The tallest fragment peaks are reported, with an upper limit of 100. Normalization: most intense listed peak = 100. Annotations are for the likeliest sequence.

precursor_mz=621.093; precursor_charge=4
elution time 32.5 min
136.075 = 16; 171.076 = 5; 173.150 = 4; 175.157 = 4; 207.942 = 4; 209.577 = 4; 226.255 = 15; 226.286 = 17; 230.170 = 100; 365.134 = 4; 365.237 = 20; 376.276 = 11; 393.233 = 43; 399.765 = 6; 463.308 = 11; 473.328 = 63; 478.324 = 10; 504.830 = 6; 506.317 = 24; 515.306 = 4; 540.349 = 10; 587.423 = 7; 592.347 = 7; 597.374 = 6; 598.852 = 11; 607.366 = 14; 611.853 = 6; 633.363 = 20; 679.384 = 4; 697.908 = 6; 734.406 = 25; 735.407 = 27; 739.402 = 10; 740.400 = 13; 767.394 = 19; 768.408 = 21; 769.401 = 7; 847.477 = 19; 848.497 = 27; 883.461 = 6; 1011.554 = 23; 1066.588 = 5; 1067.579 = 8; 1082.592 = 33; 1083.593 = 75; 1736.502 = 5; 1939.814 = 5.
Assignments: 376.276 y1 +K[TMT6plex], 463.308 y2 +S, 592.347 y3 +E, 679.384 y4 +S, 587.423 b1 +[TMT6plex]-K[TMT6plex], 399.765 b3^2 +PN, 504.830 b5^2 +PL, 540.349 b6^2 +A, 597.374 b7^2 +N, 697.908 b9^2 +SN, 136.075 Imm-Y, 230.170 tag ion
Peptide call: [TMT6plex]-K[TMT6plex]PNPLANSNTSGYSESK[TMT6plex], probability 90%
Modified residues: a TMT 6/10/11-plex tag on the N-terminus, a TMT 6/10/11-plex tag on K1 and a TMT 6/10/11-plex tag on K17; Chemical formula: C99[13C]12H180N25[15N]3O35; Explained intensity: 24%; Bond coverage: 10 of 16; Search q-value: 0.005; From protein: E3 ubiquitin-protein ligase TRIP12 (TRIP12, Q14669); Protein positions: 799-815

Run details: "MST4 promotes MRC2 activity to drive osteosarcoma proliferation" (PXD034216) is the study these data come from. The biological material was derived from Homo sapiens. Conditions of this sample: strain: SaOS-2; material: osteosarcoma cells; tmt mix: MST4 overexpression and empty vector control, three replicates each. Protease for the digest: trypsin. Spectra from Orbitrap Fusion, fragmentation method HCD.